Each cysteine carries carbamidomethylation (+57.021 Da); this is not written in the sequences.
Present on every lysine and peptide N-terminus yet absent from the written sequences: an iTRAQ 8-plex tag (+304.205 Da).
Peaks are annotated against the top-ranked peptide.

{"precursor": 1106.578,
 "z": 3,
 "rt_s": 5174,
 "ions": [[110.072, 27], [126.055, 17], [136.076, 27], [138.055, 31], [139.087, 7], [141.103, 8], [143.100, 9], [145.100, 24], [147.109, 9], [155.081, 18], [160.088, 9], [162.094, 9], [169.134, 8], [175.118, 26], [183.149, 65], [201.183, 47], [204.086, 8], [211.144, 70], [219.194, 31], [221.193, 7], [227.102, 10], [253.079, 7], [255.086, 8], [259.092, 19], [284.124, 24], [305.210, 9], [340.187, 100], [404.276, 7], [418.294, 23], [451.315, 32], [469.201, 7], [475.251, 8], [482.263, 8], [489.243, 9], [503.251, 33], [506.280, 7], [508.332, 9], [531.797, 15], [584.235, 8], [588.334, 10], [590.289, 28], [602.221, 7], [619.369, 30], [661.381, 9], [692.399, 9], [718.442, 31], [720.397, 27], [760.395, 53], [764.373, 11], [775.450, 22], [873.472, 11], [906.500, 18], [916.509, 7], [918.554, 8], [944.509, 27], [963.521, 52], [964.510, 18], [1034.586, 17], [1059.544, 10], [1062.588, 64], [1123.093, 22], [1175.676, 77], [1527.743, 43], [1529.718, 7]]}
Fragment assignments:
136.076 imm Y
175.118 y1
284.124 int PGE
305.210 intact tag
340.187 int PLE
469.201 int PGENA
489.243 y4
503.251 int PLEY
506.280 b2
590.289 y5
619.369 b3
718.442 b4
760.395 y7
764.373 y15^2
775.450 b5
873.472 y8
906.500 b6
944.509 y9
963.521 b7
1059.544 y10
1062.588 b8
1175.676 b9
1527.743 y15
Rank 1: SNLVGMGVIPLEYLPGENADALGLTGQER
Chance of being right: 99%
Chemical formula: C138[13C]7H237N38[15N]O47S | Calculated mass: 3316.7280 Da | Bonds covered: 16 of 28 | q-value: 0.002 | Source protein: Cytoplasmic aconitate hydratase (ACO1, P21399) | Protein positions: 806-834 | Species: Homo sapiens | Measured neutral mass: 3316.712 Da

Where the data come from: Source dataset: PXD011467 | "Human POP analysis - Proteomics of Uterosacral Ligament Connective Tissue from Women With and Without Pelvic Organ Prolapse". Species of origin: Homo sapiens. Experimental condition: material: uterosacral ligament connective tissue. Digestion was done with trypsin. The experiment used Q Exactive as its mass spectrometer.